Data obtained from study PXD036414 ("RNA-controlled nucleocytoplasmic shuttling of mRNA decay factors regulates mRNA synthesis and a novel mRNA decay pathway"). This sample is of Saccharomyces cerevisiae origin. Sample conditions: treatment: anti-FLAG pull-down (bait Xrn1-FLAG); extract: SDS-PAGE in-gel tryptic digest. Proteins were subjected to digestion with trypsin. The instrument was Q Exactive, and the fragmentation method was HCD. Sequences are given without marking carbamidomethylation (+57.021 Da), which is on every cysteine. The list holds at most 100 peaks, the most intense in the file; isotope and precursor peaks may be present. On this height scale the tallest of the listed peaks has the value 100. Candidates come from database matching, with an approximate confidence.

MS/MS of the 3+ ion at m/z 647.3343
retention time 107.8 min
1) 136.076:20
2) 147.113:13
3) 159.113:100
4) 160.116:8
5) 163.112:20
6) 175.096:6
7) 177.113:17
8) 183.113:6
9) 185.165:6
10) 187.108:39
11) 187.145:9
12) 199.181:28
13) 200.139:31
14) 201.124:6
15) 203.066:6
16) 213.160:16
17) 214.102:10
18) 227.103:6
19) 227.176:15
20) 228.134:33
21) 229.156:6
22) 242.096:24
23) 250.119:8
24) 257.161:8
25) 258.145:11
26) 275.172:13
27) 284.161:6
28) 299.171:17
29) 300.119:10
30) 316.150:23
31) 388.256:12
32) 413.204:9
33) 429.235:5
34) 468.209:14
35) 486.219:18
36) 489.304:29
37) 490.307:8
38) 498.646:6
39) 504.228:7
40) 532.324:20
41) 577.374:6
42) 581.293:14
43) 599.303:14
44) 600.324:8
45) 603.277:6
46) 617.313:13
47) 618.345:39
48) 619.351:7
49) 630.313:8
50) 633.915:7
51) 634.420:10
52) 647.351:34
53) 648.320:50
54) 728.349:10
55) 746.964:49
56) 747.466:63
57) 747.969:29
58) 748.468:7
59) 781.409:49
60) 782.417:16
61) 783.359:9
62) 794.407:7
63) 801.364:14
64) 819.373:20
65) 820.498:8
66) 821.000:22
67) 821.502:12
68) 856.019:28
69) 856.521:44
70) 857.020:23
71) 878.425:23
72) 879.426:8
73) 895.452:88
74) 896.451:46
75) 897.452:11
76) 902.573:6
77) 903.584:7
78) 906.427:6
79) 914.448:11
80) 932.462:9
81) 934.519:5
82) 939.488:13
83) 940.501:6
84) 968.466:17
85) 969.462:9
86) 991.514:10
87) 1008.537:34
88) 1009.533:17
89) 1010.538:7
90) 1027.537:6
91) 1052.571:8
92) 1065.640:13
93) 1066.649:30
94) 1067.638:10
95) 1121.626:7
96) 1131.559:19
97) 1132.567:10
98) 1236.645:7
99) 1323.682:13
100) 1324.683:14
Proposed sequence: SVESTISDLLNYETLQK
Est. probability: 99%
Could also be: none
Modified residues: none | Monoisotopic mass: 1938.9786 Da | Precursor error: +1.3 ppm | Intensity explained: 53% | Bond coverage: 14 of 16 | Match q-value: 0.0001 | Order not fixed by the main ion series: S1-V2, S4-T5
Annotation: 136.08 (Y immonium), 147.11 (y1), 159.11 (a2), 160.12 (a2 isotope), 183.11 (int IS-H2O), 187.11 (b2), 199.18 (int LL-CO), 200.14 (int LN-CO), 201.12 (int IS), 203.07 (int SD), 227.18 (int LL), 228.13 (int LN), 257.16 (y2-H2O), 258.15 (y2-NH3), 275.17 (y2), 316.15 (b3), 388.26 (y3), 429.24 (int ISDL), 486.22 (b5-H2O), 489.30 (y4), 490.31 (y4 isotope), 504.23 (b5), 599.30 (b6-H2O), 617.31 (b6), 618.35 (y5), 619.35 (y5 isotope), 781.41 (y6), 782.42 (y6 isotope), 801.36 (b8-H2O), 819.37 (b8), 878.43 (y7-NH3), 879.43 (y7-NH3 isotope), 895.45 (y7), 896.45 (y7 isotope), 897.45 (y7 2nd isotope), 914.45 (b9-H2O), 932.46 (b9), 991.51 (y8-NH3), 1008.54 (y8), 1009.53 (y8 isotope), 1010.54 (y8 2nd isotope), 1027.54 (b10-H2O), 1121.63 (y9), 1236.65 (y10), 1323.68 (y11), 1324.68 (y11 isotope)